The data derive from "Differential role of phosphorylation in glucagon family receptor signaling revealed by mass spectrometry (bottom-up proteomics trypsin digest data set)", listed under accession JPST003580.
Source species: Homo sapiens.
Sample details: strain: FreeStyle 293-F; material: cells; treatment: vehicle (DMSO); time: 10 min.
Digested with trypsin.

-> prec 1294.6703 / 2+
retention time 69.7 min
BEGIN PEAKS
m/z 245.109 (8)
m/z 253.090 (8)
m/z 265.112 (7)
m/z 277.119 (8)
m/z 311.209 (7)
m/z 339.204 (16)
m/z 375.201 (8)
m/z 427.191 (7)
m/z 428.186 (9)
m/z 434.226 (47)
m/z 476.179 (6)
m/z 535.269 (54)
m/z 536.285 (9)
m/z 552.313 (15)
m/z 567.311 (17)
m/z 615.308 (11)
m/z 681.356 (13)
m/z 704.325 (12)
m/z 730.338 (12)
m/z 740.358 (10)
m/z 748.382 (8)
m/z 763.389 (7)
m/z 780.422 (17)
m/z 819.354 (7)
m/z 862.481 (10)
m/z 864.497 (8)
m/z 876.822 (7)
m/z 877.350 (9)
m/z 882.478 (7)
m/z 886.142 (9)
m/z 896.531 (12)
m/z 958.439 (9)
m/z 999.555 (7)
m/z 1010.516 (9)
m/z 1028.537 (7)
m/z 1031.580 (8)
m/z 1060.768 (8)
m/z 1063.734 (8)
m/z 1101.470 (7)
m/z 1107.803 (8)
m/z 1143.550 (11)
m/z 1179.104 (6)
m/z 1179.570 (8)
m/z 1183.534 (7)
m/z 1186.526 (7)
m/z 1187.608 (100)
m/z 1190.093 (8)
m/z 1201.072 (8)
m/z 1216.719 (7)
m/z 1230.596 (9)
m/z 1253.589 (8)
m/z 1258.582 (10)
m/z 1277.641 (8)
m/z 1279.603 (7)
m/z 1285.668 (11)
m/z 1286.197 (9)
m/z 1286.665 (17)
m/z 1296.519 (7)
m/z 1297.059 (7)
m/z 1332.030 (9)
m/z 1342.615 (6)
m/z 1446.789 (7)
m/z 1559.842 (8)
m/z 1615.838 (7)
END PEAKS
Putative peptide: (+57.02)-GVPQIEVTFDIDANGILSVTATDR (prob. 40%)
Observed mass: 2587.326 Da
Peak identities: {"552.313": "b5", "681.356": "b6", "763.389": "b7-NH3", "780.422": "b7", "1010.516": "b9-H2O", "1028.537": "b9", "1179.104": "y22-H2O++", "1285.668": "precursor-H2O++"}